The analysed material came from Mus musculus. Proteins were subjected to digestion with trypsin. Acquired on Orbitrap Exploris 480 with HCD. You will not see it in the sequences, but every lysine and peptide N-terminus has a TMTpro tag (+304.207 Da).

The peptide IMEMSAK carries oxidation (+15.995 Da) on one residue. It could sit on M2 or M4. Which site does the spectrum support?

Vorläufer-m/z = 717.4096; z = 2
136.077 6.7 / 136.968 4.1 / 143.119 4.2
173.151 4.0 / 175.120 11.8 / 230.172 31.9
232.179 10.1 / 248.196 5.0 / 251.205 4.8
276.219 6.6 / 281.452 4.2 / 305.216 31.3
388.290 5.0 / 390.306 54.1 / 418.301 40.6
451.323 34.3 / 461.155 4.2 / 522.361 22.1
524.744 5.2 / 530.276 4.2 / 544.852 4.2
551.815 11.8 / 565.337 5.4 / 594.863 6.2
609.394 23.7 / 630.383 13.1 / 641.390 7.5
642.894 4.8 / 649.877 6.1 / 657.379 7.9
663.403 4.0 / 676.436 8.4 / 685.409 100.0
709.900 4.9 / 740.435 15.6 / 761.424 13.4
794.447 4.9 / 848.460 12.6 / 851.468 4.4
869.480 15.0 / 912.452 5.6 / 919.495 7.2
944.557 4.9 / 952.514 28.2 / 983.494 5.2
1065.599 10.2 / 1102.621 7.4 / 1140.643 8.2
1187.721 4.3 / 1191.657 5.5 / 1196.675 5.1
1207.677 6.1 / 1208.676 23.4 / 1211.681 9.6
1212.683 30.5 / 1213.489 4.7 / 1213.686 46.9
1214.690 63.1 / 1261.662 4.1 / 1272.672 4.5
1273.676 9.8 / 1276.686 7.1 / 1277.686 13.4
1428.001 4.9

Localized to M2: IM[Oxidation]EMSAK. Supporting ion data: b2 at 565.337, y4 at 740.435 and y5 at 869.480. Fit: M2, not M4.

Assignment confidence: high
Matched peaks:
305.22,whole tag
390.31,a1
418.30,b1
451.32,y1
522.36,y2
565.34,b2
609.39,y3
630.38,b3-CH4SO
685.41,precursor-CH4SO^2
740.44,y4
761.42,b4-CH4SO
848.46,b5-CH4SO
851.47,y5-H2O
869.48,y5
912.45,b5
919.50,b6-CH4SO
952.51,y6-CH4SO
983.49,b6